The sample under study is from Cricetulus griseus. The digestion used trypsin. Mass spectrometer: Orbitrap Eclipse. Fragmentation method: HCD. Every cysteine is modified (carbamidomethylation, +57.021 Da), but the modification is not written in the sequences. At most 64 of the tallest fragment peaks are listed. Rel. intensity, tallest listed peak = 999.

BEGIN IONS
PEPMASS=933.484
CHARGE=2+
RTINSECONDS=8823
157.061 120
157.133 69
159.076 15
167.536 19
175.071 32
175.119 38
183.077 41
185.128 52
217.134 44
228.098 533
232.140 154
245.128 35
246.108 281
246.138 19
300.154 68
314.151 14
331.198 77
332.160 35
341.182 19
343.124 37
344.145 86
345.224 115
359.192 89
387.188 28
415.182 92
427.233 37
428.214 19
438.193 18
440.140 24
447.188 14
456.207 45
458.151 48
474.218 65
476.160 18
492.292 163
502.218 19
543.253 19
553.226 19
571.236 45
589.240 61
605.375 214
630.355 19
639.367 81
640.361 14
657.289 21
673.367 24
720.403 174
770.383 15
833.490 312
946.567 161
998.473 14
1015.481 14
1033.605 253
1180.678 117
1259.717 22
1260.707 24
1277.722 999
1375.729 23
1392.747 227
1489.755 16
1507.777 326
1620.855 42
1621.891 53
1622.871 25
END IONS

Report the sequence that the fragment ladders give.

The neutral mass of the precursor (m/z 933.484, 2+) is 1864.953 Da.

We read the y series from the C-terminus, starting from water plus a proton (19.018):
y1 175.119: +156.101 = R
y2 232.140: +57.021 = G
y3 345.224: +113.084 = L/I
y4 492.292: +147.068 = F
y5 605.375: +113.083 = L/I
y6 720.403: +115.028 = D
y7 833.490: +113.087 = L/I
y8 946.567: +113.077 = L/I
y9 1033.605: +87.038 = S
y10 1180.678: +147.073 = F
y11 1277.722: +97.044 = P
y12 1392.747: +115.025 = D
y13 1507.777: +115.030 = D
y14 1620.855: +113.078 = L/I
Delta mass, final y ion to intact peptide (MH+): 245.11 = a gap, not read here

For the b series, read from the N-terminus and start from a proton (1.007):
b2 175.071: +174.064 = a gap consistent with S + S
b3 246.108: +71.037 = A
b4 359.192: +113.084 = L/I
b5 474.218: +115.026 = D
b6 589.240: +115.022 = D

These singly charged ions give only part of the sequence: [174.064 Da]ALDDPFSLLDLFLGR. Mass does not tell L from I, so L stands for either.

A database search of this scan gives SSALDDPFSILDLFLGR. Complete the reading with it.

The gap of 174.064 is SS, calculated 174.064.
Its calculated mass is 1864.957 Da, and the precursor gives 1864.953.

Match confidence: firm
What each peak is: 157.061 (b2-H2O), 157.133 (internal AL-CO), 159.076 (internal SA), 175.071 (b2), 175.119 (y1), 185.128 (internal AL), 217.134 (internal PF-CO), 228.098 (b3-H2O), 232.140 (y2), 245.128 (internal PF), 246.108 (b3), 300.154 (internal ALD), 314.151 (internal PFS-H2O), 331.198 (a4), 332.160 (internal PFS), 341.182 (b4-H2O), 344.145 (internal LDD), 345.224 (y3), 359.192 (b4), 387.188 (internal SALD), 415.182 (internal ALDD), 447.188 (internal DPFS), 456.207 (b5-H2O), 474.218 (b5), 492.292 (y4), 571.236 (b6-H2O), 589.240 (b6), 605.375 (y5), 630.355 (y11-H2O^2), 639.367 (y11^2), 720.403 (y6), 833.490 (y7), 946.567 (y8), 1033.605 (y9), 1180.678 (y10), 1259.717 (y11-H2O), 1260.707 (y11-NH3), 1277.722 (y11), 1375.729 (y12-NH3), 1392.747 (y12), 1489.755 (y13-H2O), 1507.777 (y13), 1620.855 (y14)